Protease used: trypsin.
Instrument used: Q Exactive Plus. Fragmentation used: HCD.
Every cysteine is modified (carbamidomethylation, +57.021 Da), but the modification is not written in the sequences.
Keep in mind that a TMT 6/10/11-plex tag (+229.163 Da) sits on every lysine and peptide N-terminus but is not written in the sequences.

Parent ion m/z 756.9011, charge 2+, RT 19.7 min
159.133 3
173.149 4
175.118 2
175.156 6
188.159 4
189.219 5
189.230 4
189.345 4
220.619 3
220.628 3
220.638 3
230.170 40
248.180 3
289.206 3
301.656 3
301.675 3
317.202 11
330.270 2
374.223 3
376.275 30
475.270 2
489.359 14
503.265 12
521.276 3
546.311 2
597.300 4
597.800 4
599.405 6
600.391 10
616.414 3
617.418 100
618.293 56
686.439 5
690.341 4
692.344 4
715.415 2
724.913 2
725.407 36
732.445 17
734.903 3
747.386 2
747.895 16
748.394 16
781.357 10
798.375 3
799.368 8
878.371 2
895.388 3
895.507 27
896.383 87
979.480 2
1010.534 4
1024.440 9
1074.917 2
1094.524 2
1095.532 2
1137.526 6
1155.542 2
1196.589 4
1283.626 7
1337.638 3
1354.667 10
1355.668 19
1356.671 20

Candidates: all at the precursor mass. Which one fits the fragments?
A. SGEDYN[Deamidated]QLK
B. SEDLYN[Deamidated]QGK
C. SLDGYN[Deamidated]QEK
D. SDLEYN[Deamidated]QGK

The answer is SGEDYN[Deamidated]QLK, option A. The counts of b and y ions that match are 15 for A, 4 for B, 5 for C and 4 for D.

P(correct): 0.99
What each peak is: cleaved tag at 230.170; a1 at 289.206; b1 at 317.202; b2 at 374.223; y1 at 376.275; a3 at 475.270; y2 at 489.359; b3 at 503.265; y3-18 at 599.405; y3-17 at 600.391; y3 at 617.418; b4 at 618.293; y4-17 at 715.415; y4 at 732.445; parent-18^2+ at 747.895; parent-17^2+ at 748.394; b5 at 781.357; b6-18 at 878.371; y5 at 895.507; b6 at 896.383; y6 at 1010.534; b7 at 1024.440; b8 at 1137.526; y8 at 1196.589